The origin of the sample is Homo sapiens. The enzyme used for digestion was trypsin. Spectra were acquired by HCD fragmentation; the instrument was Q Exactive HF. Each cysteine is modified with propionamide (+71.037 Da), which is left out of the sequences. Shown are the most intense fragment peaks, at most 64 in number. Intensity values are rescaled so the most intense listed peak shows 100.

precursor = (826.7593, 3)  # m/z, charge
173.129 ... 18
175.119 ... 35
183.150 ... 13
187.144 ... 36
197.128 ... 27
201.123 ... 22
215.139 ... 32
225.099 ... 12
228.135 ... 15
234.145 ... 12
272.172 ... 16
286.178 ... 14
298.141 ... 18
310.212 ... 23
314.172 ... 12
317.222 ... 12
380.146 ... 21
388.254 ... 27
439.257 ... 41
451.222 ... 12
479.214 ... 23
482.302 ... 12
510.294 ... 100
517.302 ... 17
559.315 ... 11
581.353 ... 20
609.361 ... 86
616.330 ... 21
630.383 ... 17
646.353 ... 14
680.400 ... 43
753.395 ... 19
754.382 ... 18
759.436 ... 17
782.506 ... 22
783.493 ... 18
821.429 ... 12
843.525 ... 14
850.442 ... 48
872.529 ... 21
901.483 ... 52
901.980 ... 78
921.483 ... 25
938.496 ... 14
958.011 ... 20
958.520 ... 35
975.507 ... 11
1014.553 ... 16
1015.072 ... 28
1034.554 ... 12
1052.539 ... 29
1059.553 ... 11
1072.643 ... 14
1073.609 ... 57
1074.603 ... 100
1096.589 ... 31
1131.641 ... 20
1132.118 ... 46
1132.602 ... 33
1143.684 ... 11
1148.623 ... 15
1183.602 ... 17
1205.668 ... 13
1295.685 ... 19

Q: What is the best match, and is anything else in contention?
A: HSLEISSALNMFNIAPHGPDISK
P(correct): 0.99

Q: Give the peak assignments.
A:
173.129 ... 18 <unknown>
175.119 ... 35 <unknown>
183.150 ... 13 <unknown>
187.144 ... 36 <unknown>
197.128 ... 27 <unknown>
201.123 ... 22 <unknown>
215.139 ... 32 <unknown>
225.099 ... 12 <b2+>
228.135 ... 15 <unknown>
234.145 ... 12 <y2+>
272.172 ... 16 <unknown>
286.178 ... 14 <unknown>
298.141 ... 18 <unknown>
310.212 ... 23 <unknown>
314.172 ... 12 <unknown>
317.222 ... 12 <unknown>
380.146 ... 21 <unknown>
388.254 ... 27 <unknown>
439.257 ... 41 <unknown>
451.222 ... 12 <unknown>
479.214 ... 23 <unknown>
482.302 ... 12 <unknown>
510.294 ... 100 <unknown>
517.302 ... 17 <unknown>
559.315 ... 11 <y5+>
581.353 ... 20 <unknown>
609.361 ... 86 <unknown>
616.330 ... 21 <y6+>
630.383 ... 17 <unknown>
646.353 ... 14 <unknown>
680.400 ... 43 <unknown>
753.395 ... 19 <y7+>
754.382 ... 18 <b7+>
759.436 ... 17 <unknown>
782.506 ... 22 <unknown>
783.493 ... 18 <unknown>
821.429 ... 12 <unknown>
843.525 ... 14 <unknown>
850.442 ... 48 <y8+>
872.529 ... 21 <unknown>
901.483 ... 52 <unknown>
901.980 ... 78 <unknown>
921.483 ... 25 <y9+>
938.496 ... 14 <b9+>
958.011 ... 20 <unknown>
958.520 ... 35 <unknown>
975.507 ... 11 <unknown>
1014.553 ... 16 <unknown>
1015.072 ... 28 <unknown>
1034.554 ... 12 <y10+>
1052.539 ... 29 <b10+>
1059.553 ... 11 <unknown>
1072.643 ... 14 <unknown>
1073.609 ... 57 <unknown>
1074.603 ... 100 <unknown>
1096.589 ... 31 <unknown>
1131.641 ... 20 <unknown>
1132.118 ... 46 <unknown>
1132.602 ... 33 <unknown>
1143.684 ... 11 <unknown>
1148.623 ... 15 <y11+>
1183.602 ... 17 <unknown>
1205.668 ... 13 <unknown>
1295.685 ... 19 <y12+>